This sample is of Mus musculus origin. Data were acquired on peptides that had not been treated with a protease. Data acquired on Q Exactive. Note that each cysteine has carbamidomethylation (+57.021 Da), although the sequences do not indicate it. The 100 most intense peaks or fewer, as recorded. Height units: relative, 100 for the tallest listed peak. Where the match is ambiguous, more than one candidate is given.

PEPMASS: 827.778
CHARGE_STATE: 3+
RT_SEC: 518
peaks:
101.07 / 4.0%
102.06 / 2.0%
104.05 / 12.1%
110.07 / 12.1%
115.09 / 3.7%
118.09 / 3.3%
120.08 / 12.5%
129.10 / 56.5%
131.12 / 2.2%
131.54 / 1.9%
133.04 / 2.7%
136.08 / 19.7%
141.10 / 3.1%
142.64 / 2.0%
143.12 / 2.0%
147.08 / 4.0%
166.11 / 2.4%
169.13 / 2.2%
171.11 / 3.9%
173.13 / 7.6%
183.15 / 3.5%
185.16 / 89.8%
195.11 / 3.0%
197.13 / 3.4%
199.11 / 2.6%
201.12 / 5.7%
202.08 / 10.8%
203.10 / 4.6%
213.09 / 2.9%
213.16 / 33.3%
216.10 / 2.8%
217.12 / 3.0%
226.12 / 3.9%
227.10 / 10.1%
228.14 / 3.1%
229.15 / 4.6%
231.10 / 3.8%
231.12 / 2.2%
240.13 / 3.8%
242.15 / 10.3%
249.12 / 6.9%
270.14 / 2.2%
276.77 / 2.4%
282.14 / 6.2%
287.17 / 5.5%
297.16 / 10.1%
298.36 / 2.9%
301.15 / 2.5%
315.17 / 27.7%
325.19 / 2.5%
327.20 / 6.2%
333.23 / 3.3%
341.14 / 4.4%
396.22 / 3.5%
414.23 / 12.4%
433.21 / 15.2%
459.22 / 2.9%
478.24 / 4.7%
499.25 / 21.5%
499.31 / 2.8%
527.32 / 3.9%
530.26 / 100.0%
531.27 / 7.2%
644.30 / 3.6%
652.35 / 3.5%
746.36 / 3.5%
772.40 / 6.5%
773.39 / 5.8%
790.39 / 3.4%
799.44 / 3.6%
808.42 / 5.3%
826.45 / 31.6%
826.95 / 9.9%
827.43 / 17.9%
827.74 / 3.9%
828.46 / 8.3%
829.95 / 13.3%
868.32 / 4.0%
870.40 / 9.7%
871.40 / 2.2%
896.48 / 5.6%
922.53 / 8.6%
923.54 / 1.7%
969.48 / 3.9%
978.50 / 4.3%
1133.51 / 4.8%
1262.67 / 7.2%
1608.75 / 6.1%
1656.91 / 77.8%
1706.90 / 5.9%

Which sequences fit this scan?
LVNSLYPEGSKPVKVPENPPSMV (0.99)

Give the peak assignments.
102.06	Imm-E
104.05	Imm-M
118.09	y1
136.08	Imm-Y
169.13	PV-CO internal
173.13	SL-CO internal
185.16	a2
195.11	PP internal
197.13	PV internal
199.11	PE-CO internal
201.12	SL internal
202.08	NS internal
213.16	b2
227.10	PE internal
231.12	y2-H2O
249.12	y2
282.14	PPS internal
297.16	NSL-H2O internal
301.15	VNS internal
315.17	NSL internal
327.20	b3
341.14	PEN internal
396.22	b4-H2O
414.23	b4
433.21	y4
499.25	PEGSK internal
527.32	b5
530.26	y5
531.27	y5 M+1
644.30	y6
870.40	y8
871.40	y8 M+1
896.48	y17++
969.48	y9

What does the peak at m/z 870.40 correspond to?
m/z 870.40 is identified as y8, representing the last 8 residues (PENPPSMV), charge 1+.

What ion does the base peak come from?
Ion y5 is the peak at m/z 530.26: the last 5 residues (PPSMV), charge 1+.